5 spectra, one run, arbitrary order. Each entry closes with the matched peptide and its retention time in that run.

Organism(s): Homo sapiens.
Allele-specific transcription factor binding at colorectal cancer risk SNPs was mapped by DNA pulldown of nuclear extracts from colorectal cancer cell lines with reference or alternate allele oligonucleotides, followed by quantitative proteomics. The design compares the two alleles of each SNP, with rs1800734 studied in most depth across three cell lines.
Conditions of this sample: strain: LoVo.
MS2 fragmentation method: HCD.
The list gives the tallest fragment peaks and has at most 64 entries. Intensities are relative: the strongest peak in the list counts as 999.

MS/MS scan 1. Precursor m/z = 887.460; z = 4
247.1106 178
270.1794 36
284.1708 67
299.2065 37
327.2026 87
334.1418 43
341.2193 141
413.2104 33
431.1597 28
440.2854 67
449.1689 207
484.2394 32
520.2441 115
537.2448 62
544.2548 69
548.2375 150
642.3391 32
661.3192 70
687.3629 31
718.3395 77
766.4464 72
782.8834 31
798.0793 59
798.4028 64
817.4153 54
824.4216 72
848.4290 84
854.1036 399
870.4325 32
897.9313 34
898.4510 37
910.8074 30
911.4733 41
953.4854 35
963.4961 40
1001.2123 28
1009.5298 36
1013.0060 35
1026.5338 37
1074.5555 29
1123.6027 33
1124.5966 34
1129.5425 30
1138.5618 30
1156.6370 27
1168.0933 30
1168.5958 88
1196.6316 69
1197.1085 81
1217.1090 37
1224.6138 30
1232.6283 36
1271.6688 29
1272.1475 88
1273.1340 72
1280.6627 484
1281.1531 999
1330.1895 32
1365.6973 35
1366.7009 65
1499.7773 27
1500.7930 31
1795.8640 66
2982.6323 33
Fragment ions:
ion	m/z
y2	284.1708
y3	413.2104
y4	544.2548
y8	1026.5338
y15++	897.9313
y20++	1168.0933
y21+++	798.0793
y23++	1280.6627
y23+++	854.1036
y24++	1330.1895
y25++	1365.6973
y25+++	910.8074
b2	247.1106
b3	334.1418
b4	449.1689
b5	548.2375
b6	661.3192
b7	718.3395
b8	817.4153
b24++	1197.1085
b24+++	798.4028
y13-H2O++	782.8834
y23-NH3++	1272.1475
b4-H2O	431.1597
b5-CH4SO	484.2394
b9-H2O	870.4325
a5	520.2441
int. VLG	270.1794
int. TKP	327.2026
int. LGVA	341.2193
Rank 1: M[+15.9949]VSDVLGVAVPAGPLTTKPDYAGHQLQQIMEHK
Certainty: 99%
Eluted at 189.9 min

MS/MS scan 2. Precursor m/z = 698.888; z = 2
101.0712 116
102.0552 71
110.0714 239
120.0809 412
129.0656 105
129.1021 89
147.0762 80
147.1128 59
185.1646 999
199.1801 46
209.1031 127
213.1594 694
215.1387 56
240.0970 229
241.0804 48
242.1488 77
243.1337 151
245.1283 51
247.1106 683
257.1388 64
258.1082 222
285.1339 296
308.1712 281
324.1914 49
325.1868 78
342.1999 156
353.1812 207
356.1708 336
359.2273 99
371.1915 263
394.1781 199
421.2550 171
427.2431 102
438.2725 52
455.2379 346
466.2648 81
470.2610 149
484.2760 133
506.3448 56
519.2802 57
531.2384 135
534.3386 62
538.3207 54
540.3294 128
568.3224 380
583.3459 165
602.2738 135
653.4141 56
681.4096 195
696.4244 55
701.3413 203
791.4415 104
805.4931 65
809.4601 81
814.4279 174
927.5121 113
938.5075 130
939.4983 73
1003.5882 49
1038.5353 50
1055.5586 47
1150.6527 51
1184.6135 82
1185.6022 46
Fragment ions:
ion	m/z
y2	247.1106
y3	394.1781
y4	531.2384
y5	602.2738
y6	701.3413
y7	814.4279
y8	927.5121
y9	1055.5586
y10	1184.6135
b2	213.1594
b3	342.1999
b4	470.2610
b5	583.3459
b6	696.4244
b9	1003.5882
b10	1150.6527
y9-NH3	1038.5353
b3-H2O	324.1914
a2	185.1646
int. AH	209.1031
int. LE-CO	215.1387
int. EQ-H2O	240.0970
int. QL	242.1488
int. LE	243.1337
int. FP	245.1283
int. HF-CO	257.1388
int. EQ	258.1082
int. HF	285.1339
int. VAH	308.1712
int. LEQ-H2O	353.1812
int. AHF	356.1708
int. LEQ	371.1915
int. IVAH	421.2550
int. VAHF	455.2379
int. LEQL	484.2760
immonium Q	101.0712
immonium E	102.0552
immonium H	110.0714
immonium F	120.0809
Rank 1: VLEQLIVAHFPM
Certainty: 99%
Eluted at 212.2 min

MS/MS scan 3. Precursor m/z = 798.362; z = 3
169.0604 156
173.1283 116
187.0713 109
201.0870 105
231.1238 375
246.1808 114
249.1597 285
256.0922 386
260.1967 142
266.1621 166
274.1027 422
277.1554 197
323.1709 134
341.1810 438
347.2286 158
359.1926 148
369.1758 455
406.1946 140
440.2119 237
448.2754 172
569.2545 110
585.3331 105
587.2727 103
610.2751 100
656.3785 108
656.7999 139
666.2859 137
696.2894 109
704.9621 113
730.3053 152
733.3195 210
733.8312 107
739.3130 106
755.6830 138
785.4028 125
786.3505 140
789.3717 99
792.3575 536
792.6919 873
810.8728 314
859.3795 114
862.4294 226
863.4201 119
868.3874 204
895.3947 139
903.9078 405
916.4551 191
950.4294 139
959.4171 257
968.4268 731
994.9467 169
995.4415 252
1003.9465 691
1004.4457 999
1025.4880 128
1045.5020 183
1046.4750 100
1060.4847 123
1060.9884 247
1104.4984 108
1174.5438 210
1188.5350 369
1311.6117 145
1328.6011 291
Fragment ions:
ion	m/z
y2	246.1808
y3	347.2286
y4	448.2754
y5	585.3331
y6	656.3785
y8	916.4551
y9	1045.5020
y10	1174.5438
y11	1311.6117
y14++	810.8728
y15++	868.3874
y16++	903.9078
y17++	968.4268
y18++	1003.9465
y19++	1060.4847
b2	187.0713
b3	274.1027
b6	587.2727
b12++	610.2751
b14++	739.3130
y13-NH3++	733.8312
y15-H2O++	859.3795
y16-NH3++	895.3947
y17-H2O++	959.4171
y18-H2O++	994.9467
y18-NH3++	995.4415
b2-H2O	169.0604
b3-H2O	256.0922
b4-H2O	369.1758
b5-H2O	440.2119
b6-H2O	569.2545
b14-H2O++	730.3053
parent-H2O+++	792.3575
parent-NH3+++	792.6919
int. AE	201.0870
y18++ isotope	1004.4457
y19++ isotope	1060.9884
Rank 1: EGSLAEADHTAHEEMEAHTTVK
Certainty: 99%
Eluted at 61.1 min

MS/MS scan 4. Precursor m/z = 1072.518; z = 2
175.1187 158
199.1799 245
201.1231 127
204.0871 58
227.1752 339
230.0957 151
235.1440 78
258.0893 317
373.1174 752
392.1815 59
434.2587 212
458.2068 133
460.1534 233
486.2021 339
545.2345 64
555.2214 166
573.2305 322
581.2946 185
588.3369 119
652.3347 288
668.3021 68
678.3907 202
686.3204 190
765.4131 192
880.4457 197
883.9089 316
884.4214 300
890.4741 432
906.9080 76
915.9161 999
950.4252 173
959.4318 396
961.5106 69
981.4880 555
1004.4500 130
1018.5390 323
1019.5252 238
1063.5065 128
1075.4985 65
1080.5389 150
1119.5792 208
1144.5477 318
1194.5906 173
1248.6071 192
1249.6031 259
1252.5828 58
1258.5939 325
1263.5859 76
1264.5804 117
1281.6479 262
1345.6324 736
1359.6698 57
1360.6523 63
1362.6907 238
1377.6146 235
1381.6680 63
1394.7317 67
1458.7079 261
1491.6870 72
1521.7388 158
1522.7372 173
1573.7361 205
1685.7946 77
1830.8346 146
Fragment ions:
ion	m/z
y4	434.2587
y5	581.2946
y6	652.3347
y7	765.4131
y8	880.4457
y9	981.4880
y10	1144.5477
y11	1258.5939
y12	1345.6324
y13	1458.7079
y14	1573.7361
y16	1830.8346
y16++	915.9161
y17++	959.4318
b2	227.1752
b6	686.3204
b11	1264.5804
y6-CH4SO	588.3369
y11-CH4SO	1194.5906
y16-CH4SO++	883.9089
y16-H2O++	906.9080
y17-H2O++	950.4252
b6-H2O	668.3021
a2	199.1799
parent-H2O++	1063.5065
int. LS	201.1231
int. PC[+57.0215]-CO	230.0957
int. PC[+57.0215]	258.0893
int. PC[+57.0215]D	373.1174
int. LSPC[+57.0215]	458.2068
int. PC[+57.0215]DL	486.2021
int. PC[+57.0215]DLS	573.2305
Rank 1: ILSPC[+57.0215]DLSNYTDLAM[+15.9949]STVK
Certainty: 99%
Eluted at 180.0 min

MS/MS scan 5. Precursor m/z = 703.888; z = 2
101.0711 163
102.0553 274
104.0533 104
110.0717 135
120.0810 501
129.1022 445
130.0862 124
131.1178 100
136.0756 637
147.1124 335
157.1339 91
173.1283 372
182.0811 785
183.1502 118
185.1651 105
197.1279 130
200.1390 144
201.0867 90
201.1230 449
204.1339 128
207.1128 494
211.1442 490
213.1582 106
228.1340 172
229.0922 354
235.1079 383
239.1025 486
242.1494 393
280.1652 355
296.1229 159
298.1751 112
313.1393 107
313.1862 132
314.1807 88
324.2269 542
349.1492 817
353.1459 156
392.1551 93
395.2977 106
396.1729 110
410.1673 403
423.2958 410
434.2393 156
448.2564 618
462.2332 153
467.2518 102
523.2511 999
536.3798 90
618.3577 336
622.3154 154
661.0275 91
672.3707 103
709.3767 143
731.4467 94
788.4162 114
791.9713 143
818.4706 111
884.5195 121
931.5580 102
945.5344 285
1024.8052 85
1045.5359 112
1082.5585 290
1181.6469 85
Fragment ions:
ion	m/z
y1	182.0811
y2	239.1025
y3	296.1229
y4	353.1459
y5	410.1673
y6	523.2511
y7	622.3154
y10	945.5344
b2	235.1079
b3	349.1492
b4	462.2332
b6	672.3707
b8	884.5195
a2	207.1128
a4	434.2393
int. IP-CO	183.1502
int. LV-CO	185.1651
int. NI-CO	200.1390
int. IP	211.1442
int. LV	213.1582
int. NI	228.1340
int. GGGG	229.0922
int. IPL	324.2269
int. PLLV	423.2958
int. PLLVL	536.3798
immonium F	120.0810
immonium Y	136.0756
Rank 1: SFNIPLLVLGGGGY
Certainty: 99%
Eluted at 233.3 min